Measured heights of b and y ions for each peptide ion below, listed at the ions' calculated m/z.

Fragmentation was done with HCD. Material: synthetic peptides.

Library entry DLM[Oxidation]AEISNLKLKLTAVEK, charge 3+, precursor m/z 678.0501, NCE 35
147.113	66	y1
229.118	67	b2
276.155	33	y2
375.224	16	y3
376.154	56	b3
446.261	12	y4
447.191	8	b4
451.289	3	y8++
515.337	6	y9++
547.309	17	y5
571.879	5	y10++
576.233	7	b5
628.900	7	y11++
660.393	24	y6
672.417	48	y12++
728.958	50	y13++
788.488	17	y7
793.480	44	y14++
828.998	100	y15++
901.572	19	y8
902.516	36	y16++
1029.667	11	y9
1343.826	3	y12

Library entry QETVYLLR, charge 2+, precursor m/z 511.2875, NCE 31
175.119	21	y1
258.108	9	b2
288.203	15	y2
332.213	1	y5++
359.156	2	b3
401.287	32	y3
564.350	100	y4
663.419	22	y5
764.466	54	y6
893.509	7	y7

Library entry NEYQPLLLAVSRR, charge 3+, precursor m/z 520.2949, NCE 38
175.119	33	y1
244.093	20	b2
331.220	1	y2
351.224	4	y6++
407.156	8	b3
407.767	7	y7++
418.252	2	y3
464.309	9	y8++
512.835	100	y9++
517.320	4	y4
576.864	19	y10++
588.358	8	y5
658.396	36	y11++
701.442	8	y6
722.917	6	y12++
814.526	5	y7
927.610	2	y8
1024.663	11	y9